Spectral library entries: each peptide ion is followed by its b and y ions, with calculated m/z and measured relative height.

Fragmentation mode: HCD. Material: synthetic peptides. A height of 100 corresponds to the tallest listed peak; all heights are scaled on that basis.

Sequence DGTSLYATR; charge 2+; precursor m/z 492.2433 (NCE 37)
173.056 12 b2
175.119 26 y1
255.637 1 y4^2+
274.103 7 b3
276.167 10 y2
347.204 34 y3
361.135 1 b4
510.267 100 y4
623.351 42 y5
710.383 52 y6
811.431 6 y7
868.452 1 y8

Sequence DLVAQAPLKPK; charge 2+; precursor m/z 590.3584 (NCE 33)
147.113 8 y1
229.118 100 b2
244.166 50 y2
291.702 1 y5^2+
328.187 48 b3
372.261 11 y3
391.250 2 y7^2+
399.224 15 b4
426.769 8 y8^2+
476.303 11 y9^2+
485.345 2 y4
527.282 5 b5
532.845 2 y10^2+
582.397 43 y5
598.320 10 b6
653.434 34 y6
695.372 1 b7
781.493 15 y7
808.456 1 b8
852.530 52 y8
951.599 13 y9

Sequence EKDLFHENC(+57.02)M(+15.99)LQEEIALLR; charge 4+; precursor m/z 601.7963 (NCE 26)
175.119 5 y1
236.666 6 y4^2+
288.203 21 y2
293.208 7 y5^2+
401.287 34 y3
440.850 12 b10^3+
472.324 100 y4
521.231 6 b12^3+
564.245 18 b13^3+
585.408 59 y5
587.253 18 b9^2+
607.259 8 b14^3+
660.771 73 b10^2+
714.451 39 y6
717.313 48 b11^2+
753.376 4 y12^2+
781.342 31 b12^2+
817.897 4 y13^2+
843.493 55 y7
845.864 32 b13^2+
910.385 64 b14^2+
966.927 4 b15^2+
971.552 10 y8
1002.445 5 b16^2+
1433.619 4 b11

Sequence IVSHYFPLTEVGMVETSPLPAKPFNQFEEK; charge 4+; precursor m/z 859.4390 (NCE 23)
147.113 3 y1
213.160 2 b2
276.155 5 y2
405.198 3 y3
422.721 6 b7^2+
437.251 2 b4
479.263 3 b8^2+
519.748 3 y8^2+
529.787 10 b9^2+
552.266 2 y4
583.796 4 y9^2+
594.308 19 b10^2+
600.314 5 b5
619.314 2 y10^2+
643.843 10 b11^2+
654.339 2 y17^3+
667.841 19 y11^2+
672.353 57 b12^2+
724.383 5 y12^2+
737.874 14 b13^2+
747.382 27 b6
772.909 62 y13^2+
787.408 9 b14^2+
816.425 39 y14^2+
851.929 6 b15^2+
866.949 55 y15^2+
896.791 2 y24^3+
902.453 3 b16^2+
931.470 100 y16^2+
957.519 17 b8
981.004 69 y17^2+
1038.489 20 y8
1046.525 27 y18^2+
1058.567 9 b9
1075.035 86 y19^2+
1124.570 12 y20^2+
1166.584 5 y9
1187.609 35 b10
1189.091 6 y21^2+
1239.615 4 y22^2+
1286.678 10 b11
1334.674 11 y11
1343.699 15 b12
1344.683 17 y24^2+
1447.758 2 y12
1474.740 8 b13
1544.811 4 y13

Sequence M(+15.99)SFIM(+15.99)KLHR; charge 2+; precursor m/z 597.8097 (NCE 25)
175.119 100 y1
235.075 38 b2
312.178 47 y2
382.143 48 b3
425.262 47 y3
480.776 54 y7^2+
495.227 15 b4
553.357 25 y4
642.263 15 b5
700.392 42 y5
813.476 34 y6
883.442 20 b7
960.545 19 y7
1020.501 28 b8
1047.577 20 y8